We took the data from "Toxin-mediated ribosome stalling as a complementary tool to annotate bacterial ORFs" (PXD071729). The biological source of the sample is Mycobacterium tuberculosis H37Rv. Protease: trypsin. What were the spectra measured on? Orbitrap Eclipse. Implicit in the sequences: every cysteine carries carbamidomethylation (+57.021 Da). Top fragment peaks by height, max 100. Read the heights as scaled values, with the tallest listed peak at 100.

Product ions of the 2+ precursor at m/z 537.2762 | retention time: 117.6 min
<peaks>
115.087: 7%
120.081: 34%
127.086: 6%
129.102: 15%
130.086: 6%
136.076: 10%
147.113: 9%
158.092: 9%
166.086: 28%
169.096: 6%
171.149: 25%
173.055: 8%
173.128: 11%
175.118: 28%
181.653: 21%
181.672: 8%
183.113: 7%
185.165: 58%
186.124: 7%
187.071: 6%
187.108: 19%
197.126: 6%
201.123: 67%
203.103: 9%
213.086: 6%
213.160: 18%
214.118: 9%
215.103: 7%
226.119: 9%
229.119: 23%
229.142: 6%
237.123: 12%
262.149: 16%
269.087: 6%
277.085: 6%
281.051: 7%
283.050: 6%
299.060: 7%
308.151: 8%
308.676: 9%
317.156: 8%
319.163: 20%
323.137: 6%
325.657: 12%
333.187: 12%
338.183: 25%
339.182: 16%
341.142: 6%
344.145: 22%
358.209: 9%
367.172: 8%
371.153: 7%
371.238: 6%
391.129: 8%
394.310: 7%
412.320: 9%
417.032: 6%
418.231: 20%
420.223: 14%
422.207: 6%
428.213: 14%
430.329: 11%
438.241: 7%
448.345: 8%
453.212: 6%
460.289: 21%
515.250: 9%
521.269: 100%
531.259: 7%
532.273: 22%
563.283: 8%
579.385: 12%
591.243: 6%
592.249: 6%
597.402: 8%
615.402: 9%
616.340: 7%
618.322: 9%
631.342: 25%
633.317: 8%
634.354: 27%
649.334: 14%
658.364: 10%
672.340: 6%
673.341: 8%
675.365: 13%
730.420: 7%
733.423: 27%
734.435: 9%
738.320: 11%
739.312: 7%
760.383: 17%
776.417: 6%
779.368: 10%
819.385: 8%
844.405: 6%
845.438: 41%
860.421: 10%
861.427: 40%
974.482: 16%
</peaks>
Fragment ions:
201.123 → a2
845.438 → y8
631.342 → y6
229.119 → b2
532.273 → y5
344.145 → b3
319.163 → y3
418.231 → y4
974.482 → y9
129.102 → y1-H2O
428.213 → DVVN internal
515.250 → y5-NH3
147.113 → y1
130.086 → y1-NH3
Proposed peptide: VEDVVNVGDK (confidence 0.99)
Mods: none | Molecular formula: C45H76N12O18 | Calculated monoisotopic mass: 1072.5401 Da | Precursor error: -2.1 ppm | Share of listed intensity explained: 22% | Backbone bonds with an ion: 8 of 9 | Protein: Polyribonucleotide nucleotidyltransferase (pnp, P9WI57) | Precursor neutral mass: 1072.538 Da